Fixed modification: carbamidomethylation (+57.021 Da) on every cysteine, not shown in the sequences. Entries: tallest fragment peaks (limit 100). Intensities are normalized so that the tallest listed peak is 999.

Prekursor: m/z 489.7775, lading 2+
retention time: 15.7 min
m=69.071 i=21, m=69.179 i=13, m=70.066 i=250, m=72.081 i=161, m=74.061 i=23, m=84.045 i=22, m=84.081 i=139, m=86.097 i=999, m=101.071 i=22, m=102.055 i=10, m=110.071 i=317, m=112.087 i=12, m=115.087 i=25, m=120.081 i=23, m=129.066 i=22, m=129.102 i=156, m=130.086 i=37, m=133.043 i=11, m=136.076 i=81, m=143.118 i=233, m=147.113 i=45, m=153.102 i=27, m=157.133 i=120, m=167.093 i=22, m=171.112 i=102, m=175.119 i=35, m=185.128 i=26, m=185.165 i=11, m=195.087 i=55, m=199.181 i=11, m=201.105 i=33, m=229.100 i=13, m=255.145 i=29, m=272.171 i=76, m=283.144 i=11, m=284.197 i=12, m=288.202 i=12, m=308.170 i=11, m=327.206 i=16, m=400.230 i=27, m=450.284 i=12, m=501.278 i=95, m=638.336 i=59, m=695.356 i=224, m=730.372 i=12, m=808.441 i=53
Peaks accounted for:
m/z 70.066: imm P
m/z 74.061: imm T
m/z 84.045: imm Q-NH3
m/z 86.097: imm L/I
m/z 101.071: imm Q
m/z 110.071: imm H
m/z 112.087: imm R-NH3
m/z 143.118: a2
m/z 153.102: b2-H2O
m/z 167.093: int GH-CO
m/z 171.112: b2
m/z 175.119: y1
m/z 195.087: int GH
m/z 255.145: y2-NH3
m/z 272.171: y2
m/z 284.197: b3
m/z 308.170: int IGH
m/z 400.230: y3
m/z 501.278: y4
m/z 638.336: y5
m/z 695.356: y6
m/z 808.441: y7
Call: GLIGHTQPR (very high, 99%)
Modifications: none | Molecular formula: C42H71N15O12 | Theoretical neutral mass: 977.5407 Da | Backbone bonds with an ion: 7 of 8 | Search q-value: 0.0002 | Protein: ATP-dependent RNA helicase HrpA (hrpA, P43329) | Precursor neutral mass: 977.540 Da | Order taken from the database: G1-L2

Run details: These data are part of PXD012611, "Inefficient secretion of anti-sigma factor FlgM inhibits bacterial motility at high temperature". The sample originates from Escherichia coli. Protein digestion was performed with trypsin. The measurements were made on Q Exactive.